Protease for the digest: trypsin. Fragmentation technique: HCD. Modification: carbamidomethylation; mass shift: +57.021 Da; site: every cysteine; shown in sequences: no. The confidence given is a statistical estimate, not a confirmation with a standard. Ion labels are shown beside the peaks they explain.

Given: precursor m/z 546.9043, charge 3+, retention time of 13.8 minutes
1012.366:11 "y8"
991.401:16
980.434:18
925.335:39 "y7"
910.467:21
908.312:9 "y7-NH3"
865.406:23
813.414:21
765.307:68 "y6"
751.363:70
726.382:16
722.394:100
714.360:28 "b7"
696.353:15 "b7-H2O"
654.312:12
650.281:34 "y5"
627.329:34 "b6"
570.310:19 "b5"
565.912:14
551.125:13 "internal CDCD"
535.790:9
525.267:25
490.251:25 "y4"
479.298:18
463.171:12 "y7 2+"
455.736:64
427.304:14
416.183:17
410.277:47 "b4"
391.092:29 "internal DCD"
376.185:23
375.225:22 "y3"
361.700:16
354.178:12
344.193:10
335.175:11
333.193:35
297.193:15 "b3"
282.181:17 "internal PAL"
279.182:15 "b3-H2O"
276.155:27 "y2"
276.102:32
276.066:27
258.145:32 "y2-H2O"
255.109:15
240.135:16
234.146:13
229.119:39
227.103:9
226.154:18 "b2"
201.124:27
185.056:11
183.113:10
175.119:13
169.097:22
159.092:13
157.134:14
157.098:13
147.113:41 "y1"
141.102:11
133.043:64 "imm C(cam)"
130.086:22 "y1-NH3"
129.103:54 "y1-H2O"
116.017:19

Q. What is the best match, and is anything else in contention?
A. KPALCGSCDCDVEK
Match probability: 0.99